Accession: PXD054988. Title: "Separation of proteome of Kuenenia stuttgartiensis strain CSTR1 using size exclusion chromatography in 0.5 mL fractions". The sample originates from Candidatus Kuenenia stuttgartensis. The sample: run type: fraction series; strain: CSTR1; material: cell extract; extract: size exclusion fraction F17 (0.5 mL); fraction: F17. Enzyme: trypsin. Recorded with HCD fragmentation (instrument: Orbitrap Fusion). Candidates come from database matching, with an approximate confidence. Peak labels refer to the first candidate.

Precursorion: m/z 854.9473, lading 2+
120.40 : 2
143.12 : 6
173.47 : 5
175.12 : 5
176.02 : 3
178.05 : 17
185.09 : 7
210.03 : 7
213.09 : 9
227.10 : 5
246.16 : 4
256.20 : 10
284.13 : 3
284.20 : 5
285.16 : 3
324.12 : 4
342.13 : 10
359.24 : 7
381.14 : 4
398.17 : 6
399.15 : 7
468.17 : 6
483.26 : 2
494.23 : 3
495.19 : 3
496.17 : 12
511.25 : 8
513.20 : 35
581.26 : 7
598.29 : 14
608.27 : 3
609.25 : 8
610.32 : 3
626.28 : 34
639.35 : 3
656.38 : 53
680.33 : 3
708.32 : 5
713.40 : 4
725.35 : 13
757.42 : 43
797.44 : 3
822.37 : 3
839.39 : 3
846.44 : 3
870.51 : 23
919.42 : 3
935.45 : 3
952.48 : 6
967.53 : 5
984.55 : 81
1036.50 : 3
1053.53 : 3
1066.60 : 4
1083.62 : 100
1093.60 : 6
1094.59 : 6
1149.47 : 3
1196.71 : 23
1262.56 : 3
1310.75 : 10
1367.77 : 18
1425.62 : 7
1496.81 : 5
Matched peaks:
y1	175.12
a2	185.09
b2	213.09
int PE	227.10
y2	246.16
int PEG	284.13
int GNI	285.16
b3-18	324.12
b3	342.13
y3	359.24
b4-18	381.14
int PEGN	398.17
b4	399.15
b5-18	495.19
b5-17	496.17
int PEGNI	511.25
b5	513.20
a6	598.29
b6-18	608.27
b6-17	609.25
int PEGNIV	610.32
b6	626.28
y6-17	639.35
y6	656.38
b7-17	708.32
b7	725.35
y7	757.42
y15(2+)	797.44
b8-17	822.37
b8	839.39
precursor-17(2+)	846.44
y8	870.51
b9-17	935.45
b9	952.48
y9-17	967.53
y9	984.55
b10-17	1036.50
b10	1053.53
y10-17	1066.60
y10	1083.62
y11	1196.71
y12	1310.75
y13	1367.77
y14	1496.81
Candidate peptides:
#1 DPEGNIVNLTPAEIAR	0.99
Share of listed intensity explained: 85%
Backbone bonds with an ion: 13 of 15
Precursor neutral mass: 1707.880 Da
Stretches of unproven order: P11-E13